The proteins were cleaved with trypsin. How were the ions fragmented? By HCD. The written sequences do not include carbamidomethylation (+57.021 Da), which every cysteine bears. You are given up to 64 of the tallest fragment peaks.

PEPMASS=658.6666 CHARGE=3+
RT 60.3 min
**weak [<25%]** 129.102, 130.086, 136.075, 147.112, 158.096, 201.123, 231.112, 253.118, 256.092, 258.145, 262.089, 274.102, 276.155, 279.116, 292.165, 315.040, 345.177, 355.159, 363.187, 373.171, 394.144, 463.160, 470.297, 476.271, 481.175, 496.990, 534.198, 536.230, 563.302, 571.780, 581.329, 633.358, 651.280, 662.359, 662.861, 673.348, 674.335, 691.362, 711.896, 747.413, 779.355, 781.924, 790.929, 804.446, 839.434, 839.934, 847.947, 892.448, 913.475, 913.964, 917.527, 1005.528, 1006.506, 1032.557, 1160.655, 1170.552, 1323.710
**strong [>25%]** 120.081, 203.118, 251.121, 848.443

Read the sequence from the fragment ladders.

Precursor m/z = 658.6666, charge = 3+, neutral mass = 1972.978 Da.

We read the y series from the C-terminus, starting from water plus a proton (19.018):
y1 147.112: +128.094 = K
y2 276.155: +129.043 = E
y3 363.187: +87.032 = S
y4 476.271: +113.084 = L/I
y5 563.302: +87.031 = S
y6 691.362: +128.060 = Q
y7 804.446: +113.084 = L/I
y8 917.527: +113.081 = L/I
y9 1032.557: +115.030 = D
y10 1160.655: +128.098 = K
y11 1323.710: +163.055 = Y
From the last y ion to the intact peptide (MH+): 650.28 = a gap that this step does not resolve

With a proton (1.007) as the starting point, the b ladder from the N-terminus reads:
b2 279.116: +278.109 = a gap, perhaps D + Y, or F + M
b3 394.144: +115.028 = perhaps D
b4 481.175: +87.031 = S
b6 651.280: +170.105 = a gap, perhaps A + V, or G + L/I
b ion 1170.552: +519.272 = a gap that this step does not resolve

Putting the steps together: <278.109><115.028>S<170.105>YKDLLQSLSEK. This is not a full sequence. L stands for leucine or isoleucine, which have the same mass.

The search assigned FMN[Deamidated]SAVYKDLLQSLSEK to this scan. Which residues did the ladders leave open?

The gap of 278.109 is FM, calculated 278.109.
The gap of 115.028 is N[Deamidated], calculated 115.027.
The gap of 170.105 is AV, calculated 170.106.
Calculated mass 1972.982 Da; observed 1972.978 Da.

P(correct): 0.99
Ions assigned: 120.081 [F immonium], 129.102 [y1-H2O], 130.086 [y1-NH3], 136.075 [Y immonium], 147.112 [y1], 201.123 [int SL], 251.121 [a2], 256.092 [int N[Deamidated]SA-H2O], 258.145 [y2-H2O], 274.102 [int N[Deamidated]SA], 276.155 [y2], 279.116 [b2], 292.165 [int YK], 345.177 [y3-H2O], 363.187 [y3], 373.171 [int N[Deamidated]SAV], 394.144 [b3], 463.160 [b4-H2O], 470.297 [int KDLL], 476.271 [y4], 481.175 [b4], 534.198 [b5-H2O], 563.302 [y5], 651.280 [b6], 662.359 [y11^2], 662.861 [y11^2+i], 673.348 [y6-H2O], 674.335 [y6-NH3], 691.362 [y6], 711.896 [y12^2], 747.413 [y13^2], 781.924 [y14-H2O^2], 790.929 [y14^2], 804.446 [y7], 839.434 [y15-H2O^2], 839.934 [y15-NH3^2], 848.443 [y15^2], 913.964 [y16^2], 917.527 [y8], 1032.557 [y9], 1160.655 [y10], 1170.552 [b10], 1323.710 [y11]